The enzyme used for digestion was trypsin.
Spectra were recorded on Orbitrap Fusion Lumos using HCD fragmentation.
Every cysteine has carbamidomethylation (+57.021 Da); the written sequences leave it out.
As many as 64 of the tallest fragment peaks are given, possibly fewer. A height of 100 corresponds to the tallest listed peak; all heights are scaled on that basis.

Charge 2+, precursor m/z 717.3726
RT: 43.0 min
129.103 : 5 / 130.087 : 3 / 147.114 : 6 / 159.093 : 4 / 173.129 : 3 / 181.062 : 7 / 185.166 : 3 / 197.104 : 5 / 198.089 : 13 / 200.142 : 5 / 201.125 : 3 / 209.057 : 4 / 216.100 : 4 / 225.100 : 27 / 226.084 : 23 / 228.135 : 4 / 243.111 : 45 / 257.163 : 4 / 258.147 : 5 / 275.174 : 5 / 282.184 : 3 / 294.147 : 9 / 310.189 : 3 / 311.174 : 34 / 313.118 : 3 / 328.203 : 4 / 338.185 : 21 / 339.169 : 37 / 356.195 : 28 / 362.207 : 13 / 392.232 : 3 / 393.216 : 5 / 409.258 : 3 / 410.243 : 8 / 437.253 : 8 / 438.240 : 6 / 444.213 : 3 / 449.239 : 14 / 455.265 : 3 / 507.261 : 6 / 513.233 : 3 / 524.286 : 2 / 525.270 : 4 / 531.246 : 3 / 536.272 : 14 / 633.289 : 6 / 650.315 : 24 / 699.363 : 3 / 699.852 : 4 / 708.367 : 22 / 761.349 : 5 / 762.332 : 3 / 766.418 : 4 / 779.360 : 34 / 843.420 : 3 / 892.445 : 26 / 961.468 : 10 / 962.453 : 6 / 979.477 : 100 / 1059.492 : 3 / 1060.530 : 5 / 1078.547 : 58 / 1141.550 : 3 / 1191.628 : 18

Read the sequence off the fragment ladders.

Precursor at m/z 717.3726 and 2+, hence neutral mass 1432.731 Da.

y series, C-terminal end first, starting from the mass of water plus a proton (19.018):
y1 147.114: +128.096 = K
y2 275.174: +128.060 = Q
y3 362.207: +87.033 = S
y4 449.239: +87.032 = S
y5 536.272: +87.033 = S
y6 650.315: +114.043 = N
y7 779.360: +129.045 = E
y8 892.445: +113.085 = L/I
y9 979.477: +87.032 = S
y10 1078.547: +99.070 = V
y11 1191.628: +113.081 = L/I
Step from the final y ion to the whole peptide (MH+): 242.11 = possibly E + L/I, or N + Q (order not shown)

b series, read from the N-terminus, beginning at a proton (1.007):
b2 243.111: +242.104 = possibly N + Q (order not shown)
b3 356.195: +113.084 = L/I
b4 455.265: +99.070 = V

Partial sequence: [242.104 Da]LVSLENSSSQK. Mass does not tell L from I, so L stands for either.

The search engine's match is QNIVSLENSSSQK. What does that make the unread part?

242.104 = QN (calculated 242.102)
Whole peptide: calculated 1432.716 Da, measured 1432.731.

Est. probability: 0.99
Ions assigned: y1-H2O at 129.103, y1-NH3 at 130.087, y1 at 147.114, SL-CO internal at 173.129, SQ-H2O internal at 198.089, NI-CO internal at 200.142, SL internal at 201.125, SQ internal at 216.100, b2-H2O at 225.100, b2-NH3 at 226.084, NI internal at 228.135, b2 at 243.111, y2-H2O at 257.163, y2-NH3 at 258.147, y2 at 275.174, a3 at 328.203, b3-H2O at 338.185, b3-NH3 at 339.169, b3 at 356.195, y3 at 362.207, b4-H2O at 437.253, b4-NH3 at 438.240, SLEN internal at 444.213, y4 at 449.239, b4 at 455.265, b5-H2O at 524.286, b5-NH3 at 525.270, y5 at 536.272, y6-NH3 at 633.289, y6 at 650.315, parent-H2O^2 at 708.367, y7-H2O at 761.349, y7-NH3 at 762.332, b7-H2O at 766.418, y7 at 779.360, y8 at 892.445, y9-H2O at 961.468, y9-NH3 at 962.453, y9 at 979.477, y10-H2O at 1060.530, y10 at 1078.547, b11-H2O at 1141.550, y11 at 1191.628